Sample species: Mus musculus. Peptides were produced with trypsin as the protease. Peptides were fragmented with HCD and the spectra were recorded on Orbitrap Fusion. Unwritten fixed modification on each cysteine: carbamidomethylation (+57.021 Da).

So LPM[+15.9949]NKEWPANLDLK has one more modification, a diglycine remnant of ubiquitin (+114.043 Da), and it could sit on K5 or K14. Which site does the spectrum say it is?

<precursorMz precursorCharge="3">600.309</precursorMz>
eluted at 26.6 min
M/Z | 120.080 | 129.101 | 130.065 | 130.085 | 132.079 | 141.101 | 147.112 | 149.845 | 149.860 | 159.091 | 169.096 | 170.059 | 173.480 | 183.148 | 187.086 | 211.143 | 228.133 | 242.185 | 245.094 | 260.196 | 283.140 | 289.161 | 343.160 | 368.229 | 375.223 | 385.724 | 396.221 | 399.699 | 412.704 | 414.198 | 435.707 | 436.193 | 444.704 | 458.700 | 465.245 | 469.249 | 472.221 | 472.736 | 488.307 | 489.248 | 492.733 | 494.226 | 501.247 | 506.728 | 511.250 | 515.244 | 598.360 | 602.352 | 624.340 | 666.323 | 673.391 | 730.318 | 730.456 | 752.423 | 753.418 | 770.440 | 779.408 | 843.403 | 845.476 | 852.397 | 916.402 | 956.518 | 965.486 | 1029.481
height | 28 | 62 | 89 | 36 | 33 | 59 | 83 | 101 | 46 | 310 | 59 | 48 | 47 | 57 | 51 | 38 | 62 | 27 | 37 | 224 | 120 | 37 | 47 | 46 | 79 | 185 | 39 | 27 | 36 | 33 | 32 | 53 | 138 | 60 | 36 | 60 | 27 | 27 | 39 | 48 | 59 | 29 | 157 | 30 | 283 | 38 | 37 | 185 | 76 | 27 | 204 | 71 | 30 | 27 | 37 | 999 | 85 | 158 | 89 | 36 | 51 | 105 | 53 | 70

With the modification on K5 there is a fit to y2 at 260.196, y6 at 673.391 and y7 at 770.440; with it on K14 there is not. The modification is located at K5, i.e. LPM[+15.9949]NK[+114.0429]EWPANLDLK.

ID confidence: 99%
Identified fragments:
129.101 y1-H2O
130.085 y1-NH3
141.101 internal PA-CO
147.112 y1
159.091 immonium W
169.096 internal PA
183.148 a2
211.143 b2
228.133 internal NL
242.185 y2-H2O
245.094 internal PM[+15.9949]
260.196 y2
283.140 internal PAN
343.160 internal NLD
375.223 y3
385.724 y7 2+
396.221 internal PANL
414.198 internal ANLD
472.221 b4
488.307 y4
506.728 b7-NH3 2+
511.250 internal PANLD
515.244 b7 2+
602.352 y5
673.391 y6
730.318 internal PM[+15.9949]NK[+114.0429]E
752.423 y7-H2O
753.418 y7-NH3
770.440 y7
779.408 b6-CH4SO
843.403 b6
916.402 internal PM[+15.9949]NK[+114.0429]EW
956.518 y8
965.486 b7-CH4SO
1029.481 b7